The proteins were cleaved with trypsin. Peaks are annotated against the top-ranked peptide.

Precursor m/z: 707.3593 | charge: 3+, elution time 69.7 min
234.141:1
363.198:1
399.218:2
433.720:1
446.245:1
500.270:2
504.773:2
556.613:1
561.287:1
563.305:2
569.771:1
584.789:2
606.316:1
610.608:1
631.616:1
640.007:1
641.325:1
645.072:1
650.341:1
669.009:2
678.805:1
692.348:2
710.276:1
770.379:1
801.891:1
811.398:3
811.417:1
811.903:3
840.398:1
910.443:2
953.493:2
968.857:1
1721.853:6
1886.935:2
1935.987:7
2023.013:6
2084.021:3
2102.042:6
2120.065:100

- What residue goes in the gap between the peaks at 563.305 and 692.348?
  Gap 129.043: glutamate (E), residue mass 129.043.

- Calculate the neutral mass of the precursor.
  In daltons, 2119.056, from (m/z − 1.00728) × 3.

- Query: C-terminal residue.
  Lysine [K].

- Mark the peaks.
  234.141  y(2)
563.305  y(5)
692.348  y(6)
910.443  y(8)
1721.853  y(16)
1935.987  y(18)
2023.013  y(19)
399.218  b(4)
500.270  b(5)
840.398  b(9)
953.493  b(10)
641.325  b(13)(2+)
1886.935  b(18)
801.891  y(15)-H2O(2+)
770.379  b(15)-H2O(2+)
2120.065  parent

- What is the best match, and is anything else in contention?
  PSTLTGPDAIKEAFETIDSK
Probability: 0.99